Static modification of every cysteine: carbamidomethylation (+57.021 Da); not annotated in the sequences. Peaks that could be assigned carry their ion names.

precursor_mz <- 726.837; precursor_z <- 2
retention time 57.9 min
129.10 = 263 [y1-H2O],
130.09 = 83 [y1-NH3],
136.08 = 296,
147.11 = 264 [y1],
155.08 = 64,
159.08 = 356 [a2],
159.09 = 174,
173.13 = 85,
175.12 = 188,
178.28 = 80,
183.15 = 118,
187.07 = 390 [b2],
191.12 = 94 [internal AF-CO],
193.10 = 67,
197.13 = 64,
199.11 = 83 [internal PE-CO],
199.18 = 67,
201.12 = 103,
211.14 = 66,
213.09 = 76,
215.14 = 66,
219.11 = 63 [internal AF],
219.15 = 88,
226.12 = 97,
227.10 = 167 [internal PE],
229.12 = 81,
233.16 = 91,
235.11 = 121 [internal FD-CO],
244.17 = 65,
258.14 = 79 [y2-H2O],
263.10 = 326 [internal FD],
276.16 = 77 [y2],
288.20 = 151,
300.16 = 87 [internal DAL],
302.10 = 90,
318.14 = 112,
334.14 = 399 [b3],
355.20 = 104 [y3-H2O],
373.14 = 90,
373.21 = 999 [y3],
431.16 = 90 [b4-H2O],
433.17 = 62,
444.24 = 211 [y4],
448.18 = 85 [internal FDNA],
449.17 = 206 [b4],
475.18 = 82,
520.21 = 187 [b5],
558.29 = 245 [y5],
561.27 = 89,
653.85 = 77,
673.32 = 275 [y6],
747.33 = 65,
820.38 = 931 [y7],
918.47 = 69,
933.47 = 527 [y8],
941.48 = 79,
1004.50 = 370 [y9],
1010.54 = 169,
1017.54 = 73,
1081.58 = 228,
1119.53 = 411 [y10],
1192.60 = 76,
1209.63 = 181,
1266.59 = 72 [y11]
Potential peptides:
* DAFDALFDNAPEK, secure
PTMs: none
Formula: C65H93N15O23
Theoretical neutral mass: 1451.6569 Da
Intensity explained: 68%
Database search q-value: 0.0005
Observed mass: 1451.659 Da

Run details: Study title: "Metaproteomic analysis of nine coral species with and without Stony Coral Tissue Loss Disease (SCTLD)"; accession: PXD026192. Sample details: organism: Meandrina meandrites; material: coral nubbin (tissue with skeleton). Digest: trypsin. MS/MS acquired on Orbitrap Fusion Lumos.